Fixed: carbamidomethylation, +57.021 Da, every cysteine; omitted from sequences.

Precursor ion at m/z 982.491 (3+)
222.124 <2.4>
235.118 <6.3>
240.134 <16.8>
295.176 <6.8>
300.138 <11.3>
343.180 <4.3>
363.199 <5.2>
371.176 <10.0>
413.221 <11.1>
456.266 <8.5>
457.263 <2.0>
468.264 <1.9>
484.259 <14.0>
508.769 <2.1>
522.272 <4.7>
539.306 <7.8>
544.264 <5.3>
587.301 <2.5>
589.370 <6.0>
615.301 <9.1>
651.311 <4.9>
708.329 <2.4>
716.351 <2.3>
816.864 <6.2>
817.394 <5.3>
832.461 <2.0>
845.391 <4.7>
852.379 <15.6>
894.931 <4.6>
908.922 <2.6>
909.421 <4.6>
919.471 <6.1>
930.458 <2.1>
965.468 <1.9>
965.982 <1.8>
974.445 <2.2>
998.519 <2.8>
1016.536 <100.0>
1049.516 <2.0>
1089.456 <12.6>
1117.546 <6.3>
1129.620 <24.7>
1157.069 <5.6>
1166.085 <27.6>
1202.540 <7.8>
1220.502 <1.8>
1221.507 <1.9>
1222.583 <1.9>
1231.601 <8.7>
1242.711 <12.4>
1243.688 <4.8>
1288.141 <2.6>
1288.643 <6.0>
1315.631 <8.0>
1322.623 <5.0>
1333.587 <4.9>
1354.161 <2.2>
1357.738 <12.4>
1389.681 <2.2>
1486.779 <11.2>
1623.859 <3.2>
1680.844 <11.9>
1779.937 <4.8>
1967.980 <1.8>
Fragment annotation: 363.199 is y3 +TSR, 589.370 is y5 +II, 832.461 is y7 +NE, 919.471 is y8 +S, 1016.536 is y9 +P, 508.769 is y9(2+), 1129.620 is y10 +L, 1242.711 is y11 +I, 1357.738 is y12 +D, 1486.779 is y13 +E, 1623.859 is y14 +H, 1680.844 is y15 +G, 1779.937 is y16 +V, 1967.980 is y18 +ST, 1117.546 is y20(2+) +HE, 1166.085 is y21(2+) +P, 1231.601 is y22(2+) +M, 1288.141 is y23(2+) +L, 240.134 is b3 +APA, 371.176 is b4 +M, 484.259 is b5 +L, 615.301 is b6 +M, 1322.623 is b13, 852.379 is b16(2+) +HED, 908.922 is b17(2+) +I, 965.468 is b18(2+) +L, 998.519 is y9-H2O, 1157.069 is y21-H2O(2+), 1222.583 is y22-H2O(2+), 222.124 is b3-H2O, 343.180 is a4, 456.266 is a5, 587.301 is a6, 235.118 is internal PH, 300.138 is internal PAM, 413.221 is internal PAML, 457.263 is internal EIIT, 544.264 is internal PAMLM, 651.311 is internal PHESTV, 909.421 is b17(2+) iso1, 1288.643 is y23(2+) iso1
First choice: APAMLMPHESTVGHEDILPSNEIITSR
ID confidence: 99%
Lower-ranked matches: none found
Intensity explained: 80% | Backbone bonds with an ion: 18 of 26 | Measured neutral mass: 2944.451 Da | Residues the ladder does not order: A1-A3, H8-E9, S10-T11, N21-E22, T25-R27

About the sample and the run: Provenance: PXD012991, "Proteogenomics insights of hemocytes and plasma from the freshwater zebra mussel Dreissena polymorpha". Derived from Dreissena polymorpha. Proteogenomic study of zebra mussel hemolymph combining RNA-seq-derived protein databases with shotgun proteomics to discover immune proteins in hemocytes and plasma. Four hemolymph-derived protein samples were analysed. Proteins were cut into peptides with trypsin. Instrument = Q Exactive.